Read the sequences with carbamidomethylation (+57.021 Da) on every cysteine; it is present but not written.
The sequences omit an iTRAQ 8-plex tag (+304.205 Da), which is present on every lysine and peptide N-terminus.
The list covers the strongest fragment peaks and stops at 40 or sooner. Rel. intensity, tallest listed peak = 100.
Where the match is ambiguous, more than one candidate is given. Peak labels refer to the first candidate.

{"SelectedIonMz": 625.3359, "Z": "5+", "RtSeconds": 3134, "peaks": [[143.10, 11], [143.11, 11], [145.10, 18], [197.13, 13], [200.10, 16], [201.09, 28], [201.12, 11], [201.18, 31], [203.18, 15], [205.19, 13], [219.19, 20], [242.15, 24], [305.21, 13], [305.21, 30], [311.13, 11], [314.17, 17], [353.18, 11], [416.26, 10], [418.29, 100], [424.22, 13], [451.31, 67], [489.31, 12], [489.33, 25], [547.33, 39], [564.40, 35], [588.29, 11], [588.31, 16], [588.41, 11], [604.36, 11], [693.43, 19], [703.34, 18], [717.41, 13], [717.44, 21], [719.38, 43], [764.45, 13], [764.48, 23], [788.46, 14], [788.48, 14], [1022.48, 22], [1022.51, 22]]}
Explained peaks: y1 = 451.31; y2 = 564.40; y3 = 693.43; b1 = 418.29; b2 = 547.33; b3 = 604.36; b4 = 719.38; b7 = 1022.48; int(QA) = 200.10; int(AE) = 201.09; int(QI) = 242.15; intact tag = 305.21
Peptide: LEGDSTDLNDQIAELQAQIAELK - fairly high
PTMs: only the fixed ones
Calculated monoisotopic mass: 3121.6604 Da
Matched intensity: 50%
Backbone bonds with an ion: 8 of 22
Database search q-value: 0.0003
From protein: Myosin-9 (MYH9, A0ABI7YXZ1)

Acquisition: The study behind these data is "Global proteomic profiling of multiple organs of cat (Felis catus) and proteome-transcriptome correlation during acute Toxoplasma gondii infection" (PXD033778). Sample organism: Felis catus. Conditions of this sample: time: 7 days post-infection. enzyme=trypsin. Spectra from TripleTOF 5600.